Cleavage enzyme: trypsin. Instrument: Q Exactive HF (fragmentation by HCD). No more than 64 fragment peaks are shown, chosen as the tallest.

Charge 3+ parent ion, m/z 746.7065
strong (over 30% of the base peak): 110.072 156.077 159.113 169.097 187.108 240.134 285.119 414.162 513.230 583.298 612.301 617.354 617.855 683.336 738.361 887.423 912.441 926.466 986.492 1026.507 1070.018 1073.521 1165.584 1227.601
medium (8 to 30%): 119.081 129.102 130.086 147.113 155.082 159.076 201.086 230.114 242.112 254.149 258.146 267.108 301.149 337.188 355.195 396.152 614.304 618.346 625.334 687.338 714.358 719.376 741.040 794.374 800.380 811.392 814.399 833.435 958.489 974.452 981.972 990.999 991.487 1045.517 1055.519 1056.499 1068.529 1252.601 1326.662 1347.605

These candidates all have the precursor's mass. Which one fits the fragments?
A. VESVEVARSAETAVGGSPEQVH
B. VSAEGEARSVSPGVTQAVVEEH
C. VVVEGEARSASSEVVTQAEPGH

The answer is B. The b and y ion matches total 4 for A, 27 for B and 2 for C.

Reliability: 99%
Assignments: [(156.077, "y1 +H"), (285.119, "y2 +E"), (414.162, "y3 +E"), (513.230, "y4 +V"), (612.301, "y5 +V"), (683.336, "y6 +A"), (811.392, "y7 +Q"), (912.441, "y8 +T"), (1068.529, "y10 +GV"), (1165.584, "y11 +P"), (583.298, "y11++"), (1252.601, "y12 +S"), (833.435, "y16++"), (926.466, "y18++ +GE"), (990.999, "y19++ +E"), (1026.507, "y20++ +A"), (1070.018, "y21++ +S"), (187.108, "b2 +VS"), (258.146, "b3 +A"), (800.380, "b8"), (887.423, "b9 +S"), (986.492, "b10 +V"), (1073.521, "b11 +S"), (1227.601, "b13 +PG"), (614.304, "b13++"), (1326.662, "b14 +V"), (714.358, "b15++ +T"), (267.108, "y2-H2O"), (396.152, "y3-H2O"), (794.374, "y7-NH3"), (981.972, "y19-H2O++"), (169.097, "b2-H2O"), (240.134, "b3-H2O"), (1055.519, "b11-H2O"), (1056.499, "b11-NH3"), (159.113, "a2"), (741.040, "prec-NH3+++"), (155.082, "int. PG"), (159.076, "int. SA"), (201.086, "int. AE"), (230.114, "int. TQ"), (242.112, "int. SPG"), (254.149, "int. PGV"), (301.149, "int. TQA"), (355.195, "int. PGVT"), (110.072, "H immonium")]